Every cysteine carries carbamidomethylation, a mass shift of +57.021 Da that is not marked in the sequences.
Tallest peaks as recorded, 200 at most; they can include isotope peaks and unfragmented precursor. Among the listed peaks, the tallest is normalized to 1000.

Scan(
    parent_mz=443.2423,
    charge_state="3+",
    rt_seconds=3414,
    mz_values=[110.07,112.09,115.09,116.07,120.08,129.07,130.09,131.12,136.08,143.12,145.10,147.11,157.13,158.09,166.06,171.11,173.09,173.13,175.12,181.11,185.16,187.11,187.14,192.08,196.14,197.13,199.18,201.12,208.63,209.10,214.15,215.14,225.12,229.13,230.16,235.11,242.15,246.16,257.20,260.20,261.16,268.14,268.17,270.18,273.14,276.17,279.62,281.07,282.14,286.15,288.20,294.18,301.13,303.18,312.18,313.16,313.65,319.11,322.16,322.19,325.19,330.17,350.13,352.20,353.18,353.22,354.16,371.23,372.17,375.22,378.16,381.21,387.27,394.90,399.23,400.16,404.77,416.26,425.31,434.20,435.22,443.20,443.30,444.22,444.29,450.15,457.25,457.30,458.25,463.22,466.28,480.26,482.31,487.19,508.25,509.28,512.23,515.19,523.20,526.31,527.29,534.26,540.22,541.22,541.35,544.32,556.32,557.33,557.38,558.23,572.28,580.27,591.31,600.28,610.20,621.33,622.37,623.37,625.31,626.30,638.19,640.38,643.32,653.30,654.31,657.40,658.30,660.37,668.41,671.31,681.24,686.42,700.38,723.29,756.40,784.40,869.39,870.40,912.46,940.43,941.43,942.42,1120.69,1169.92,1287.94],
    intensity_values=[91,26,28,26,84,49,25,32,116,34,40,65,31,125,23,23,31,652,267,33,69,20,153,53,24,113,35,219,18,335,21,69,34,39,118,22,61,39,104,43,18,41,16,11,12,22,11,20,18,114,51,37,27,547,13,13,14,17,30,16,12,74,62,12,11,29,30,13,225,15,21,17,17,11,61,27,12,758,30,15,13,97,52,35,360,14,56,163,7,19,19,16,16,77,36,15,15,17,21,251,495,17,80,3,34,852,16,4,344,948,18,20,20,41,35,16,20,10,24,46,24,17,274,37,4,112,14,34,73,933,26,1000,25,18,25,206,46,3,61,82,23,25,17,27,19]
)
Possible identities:
1. AHYADILQIGAR [0.99]
Bond coverage: 9 of 11
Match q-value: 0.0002
Neutral mass: 1326.705 Da
Peptide ends: one end was not made by the enzyme
Order taken from the database: A1-H2, A4-D5
Marked peaks:
* 110.07 = H immonium
* 112.09 = R-NH3 immonium
* 129.07 = GA internal
* 136.08 = Y immonium
* 143.12 = IG-CO internal
* 158.09 = y1-NH3
* 171.11 = IG internal
* 175.12 = y1
* 181.11 = a2
* 208.63 = y4^2
* 209.10 = b2
* 214.15 = LQ-CO internal
* 229.13 = y2-NH3
* 235.11 = YA internal
* 242.15 = LQ internal
* 246.16 = y2
* 273.14 = HY-CO internal
* 279.62 = b5^2
* 286.15 = y3-NH3
* 301.13 = HY internal
* 303.18 = y3
* 350.13 = YAD internal
* 354.16 = b3-H2O
* 372.17 = b3
* 399.23 = y4-NH3
* 416.26 = y4
* 463.22 = YADI internal
* 487.19 = HYAD internal
* 527.29 = y5-NH3
* 540.22 = b5-H2O
* 541.22 = b5-H2O 13C
* 544.32 = y5
* 558.23 = b5
* 640.38 = y6-NH3
* 643.32 = a6
* 653.30 = b6-H2O
* 654.31 = b6-H2O 13C
* 657.40 = y6
* 671.31 = b6
* 756.40 = a7
* 784.40 = b7
* 912.46 = b8

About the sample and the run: Proteolysis was carried out with trypsin. The mass spectrometer was Orbitrap Exploris 480.